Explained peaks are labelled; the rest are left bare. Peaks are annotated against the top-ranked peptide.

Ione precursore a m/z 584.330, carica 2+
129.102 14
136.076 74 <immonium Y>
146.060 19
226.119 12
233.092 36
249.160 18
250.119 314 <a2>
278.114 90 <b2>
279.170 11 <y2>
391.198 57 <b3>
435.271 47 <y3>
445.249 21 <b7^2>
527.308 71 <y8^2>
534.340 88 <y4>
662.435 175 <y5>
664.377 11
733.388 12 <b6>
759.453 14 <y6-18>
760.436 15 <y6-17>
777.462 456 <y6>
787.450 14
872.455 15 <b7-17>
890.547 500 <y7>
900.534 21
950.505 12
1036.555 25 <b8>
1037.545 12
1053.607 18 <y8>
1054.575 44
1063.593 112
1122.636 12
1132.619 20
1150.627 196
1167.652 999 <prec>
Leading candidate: NYIDKVRFL, 99%
Modifications: none; Calculated mass: 1166.6448 Da; Matched intensity: 84%; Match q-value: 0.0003; Protein: Vimentin (VIM, P08670); Location: 116-124; Taxon: Homo sapiens; Precursor neutral mass: 1166.645 Da

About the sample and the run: The analysed material came from Homo sapiens. Recorded for this sample: material: primary tumor tissue (colon); clinical group: colorectal adenocarcinoma; extract: HLA class I peptides (W6/32 immunoprecipitation). No digest: the peptides were measured without adding a protease. The data come from Orbitrap Ascend.